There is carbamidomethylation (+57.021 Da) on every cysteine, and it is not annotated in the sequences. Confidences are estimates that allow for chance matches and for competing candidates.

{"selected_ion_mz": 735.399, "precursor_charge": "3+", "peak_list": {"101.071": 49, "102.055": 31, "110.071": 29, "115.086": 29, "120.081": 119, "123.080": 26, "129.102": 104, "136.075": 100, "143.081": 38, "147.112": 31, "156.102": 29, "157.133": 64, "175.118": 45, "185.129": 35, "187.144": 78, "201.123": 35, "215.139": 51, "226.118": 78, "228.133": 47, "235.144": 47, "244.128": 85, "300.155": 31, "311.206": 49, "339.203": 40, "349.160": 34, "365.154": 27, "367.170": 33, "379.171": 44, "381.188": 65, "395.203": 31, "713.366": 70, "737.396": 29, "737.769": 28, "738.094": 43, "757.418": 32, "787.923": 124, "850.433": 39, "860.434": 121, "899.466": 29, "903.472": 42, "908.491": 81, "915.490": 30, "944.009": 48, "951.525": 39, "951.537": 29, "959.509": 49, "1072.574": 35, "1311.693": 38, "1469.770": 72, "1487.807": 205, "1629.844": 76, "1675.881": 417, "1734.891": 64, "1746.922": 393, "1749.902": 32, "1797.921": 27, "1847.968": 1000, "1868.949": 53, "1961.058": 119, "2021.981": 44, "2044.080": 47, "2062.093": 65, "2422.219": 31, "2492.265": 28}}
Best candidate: AATITATSPGALWGLDRVTFR (confidence 90%)
Molecular formula: C99H158N28O29; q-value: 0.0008; Observed mass: 2203.175 Da; Order not fixed by the main ion series: P9-F20
Ion assignments:
- 175.12: y1
- 1487.81: y13
- 787.92: y14++
- 1675.88: y15
- 1746.92: y16
- 1847.97: y17
- 1961.06: y18
- 2062.09: y19
- 143.08: b2
- 244.13: b3
- 915.49: y17-H2O++
- 2044.08: y19-H2O
- 226.12: b3-H2O
- 339.20: b4-H2O
- 115.09: a2
- 157.13: int AL-CO
- 185.13: int AL
- 187.14: int TI-CO
- 201.12: int VT
- 215.14: int TI
- 120.08: imm F

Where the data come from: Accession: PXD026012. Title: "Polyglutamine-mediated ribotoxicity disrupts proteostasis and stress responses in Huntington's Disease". Species in the dataset: Homo sapiens and Mus musculus. The sample: method: HCD, Orbitrap MS/MS peak list (MaxQuant). Cleavage enzyme: trypsin. Peaks come from MaxQuant's processed lists, in which most multiply charged fragments are given as 1+.